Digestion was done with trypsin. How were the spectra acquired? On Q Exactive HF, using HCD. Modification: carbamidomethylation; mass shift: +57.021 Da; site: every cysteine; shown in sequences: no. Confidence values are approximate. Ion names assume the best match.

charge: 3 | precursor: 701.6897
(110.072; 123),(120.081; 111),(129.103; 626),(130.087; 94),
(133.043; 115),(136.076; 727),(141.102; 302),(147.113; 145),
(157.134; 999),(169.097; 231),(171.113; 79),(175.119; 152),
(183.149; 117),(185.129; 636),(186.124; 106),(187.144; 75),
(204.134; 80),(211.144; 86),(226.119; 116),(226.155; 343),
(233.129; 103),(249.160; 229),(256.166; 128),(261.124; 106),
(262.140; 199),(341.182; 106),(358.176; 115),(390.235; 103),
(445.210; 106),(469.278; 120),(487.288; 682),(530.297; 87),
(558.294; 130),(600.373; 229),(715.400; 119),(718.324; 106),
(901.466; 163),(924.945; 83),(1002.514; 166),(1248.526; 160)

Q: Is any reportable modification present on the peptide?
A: No, none to report.

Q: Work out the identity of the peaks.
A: 147.113 = y1; 262.140 = y2; 390.235 = y3; 487.288 = y4; 600.373 = y5; 715.400 = y6; 901.466 = y8; 1002.514 = y9; 185.129 = b2; 256.166 = b3; 129.103 = y1-18; 130.087 = y1-17; 469.278 = y4-18; 157.134 = a2; 141.102 = int. AP-28; 169.097 = int. AP; 183.149 = int. LP-28; 211.144 = int. LP; 226.155 = int. PK; 233.129 = int. PY-28; 261.124 = int. PY; 341.182 = int. PKD; 358.176 = int. PPY; 445.210 = int. PPYS; 558.294 = int. PPYSL; 718.324 = int. PPYSLC; 133.043 = imm(C(cam)); 136.076 = imm(Y)

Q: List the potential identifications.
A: AIAPPYSLCQTGEDLPKDK
Reliability: very high, 99%

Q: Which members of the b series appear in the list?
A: b2 and b3.

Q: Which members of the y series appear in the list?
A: y1, y2, y3, y4, y5, y6, y8 and y9.

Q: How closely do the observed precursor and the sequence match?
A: The computed m/z is 701.6857; the error is therefore +5.6 ppm.

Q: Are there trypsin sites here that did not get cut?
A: Yes: after K17 (1 in all).